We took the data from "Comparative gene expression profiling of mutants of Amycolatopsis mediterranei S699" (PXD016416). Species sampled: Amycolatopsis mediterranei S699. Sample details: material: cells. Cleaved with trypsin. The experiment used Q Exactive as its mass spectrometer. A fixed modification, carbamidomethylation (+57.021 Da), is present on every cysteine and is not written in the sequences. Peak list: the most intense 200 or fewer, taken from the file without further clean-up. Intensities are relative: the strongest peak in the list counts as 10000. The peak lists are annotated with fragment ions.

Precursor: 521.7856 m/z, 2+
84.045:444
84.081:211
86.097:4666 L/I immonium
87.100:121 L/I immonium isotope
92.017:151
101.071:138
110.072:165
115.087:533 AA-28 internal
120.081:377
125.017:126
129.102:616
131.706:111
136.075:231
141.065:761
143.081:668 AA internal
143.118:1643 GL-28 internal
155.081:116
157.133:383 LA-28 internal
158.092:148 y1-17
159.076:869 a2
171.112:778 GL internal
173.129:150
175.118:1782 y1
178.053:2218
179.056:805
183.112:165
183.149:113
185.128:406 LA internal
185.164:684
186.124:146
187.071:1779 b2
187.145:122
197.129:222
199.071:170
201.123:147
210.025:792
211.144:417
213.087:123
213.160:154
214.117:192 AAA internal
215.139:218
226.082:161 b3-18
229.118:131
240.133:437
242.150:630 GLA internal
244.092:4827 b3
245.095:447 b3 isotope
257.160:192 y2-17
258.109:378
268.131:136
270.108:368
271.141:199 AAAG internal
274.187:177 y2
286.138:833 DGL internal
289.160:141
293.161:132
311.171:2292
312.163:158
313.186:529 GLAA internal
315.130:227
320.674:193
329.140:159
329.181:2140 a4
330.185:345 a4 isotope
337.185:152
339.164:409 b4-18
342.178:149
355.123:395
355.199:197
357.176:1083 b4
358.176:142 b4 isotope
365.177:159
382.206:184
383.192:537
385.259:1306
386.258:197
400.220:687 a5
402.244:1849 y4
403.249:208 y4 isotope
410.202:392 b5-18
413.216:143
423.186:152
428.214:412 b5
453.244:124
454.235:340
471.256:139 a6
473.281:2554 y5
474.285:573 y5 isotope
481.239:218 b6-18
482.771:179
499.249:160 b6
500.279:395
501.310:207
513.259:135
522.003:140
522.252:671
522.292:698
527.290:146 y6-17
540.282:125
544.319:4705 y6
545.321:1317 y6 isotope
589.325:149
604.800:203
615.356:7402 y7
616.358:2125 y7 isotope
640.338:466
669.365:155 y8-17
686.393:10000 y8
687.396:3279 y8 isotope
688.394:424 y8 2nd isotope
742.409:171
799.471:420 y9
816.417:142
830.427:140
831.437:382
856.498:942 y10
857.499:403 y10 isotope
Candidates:
  ADGLAAAAGAVR (prob. 99%)
Matched intensity: 74%; Cleavages seen: 9 of 11; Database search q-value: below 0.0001; Order not fixed by the main ion series: A1-D2, G9-A10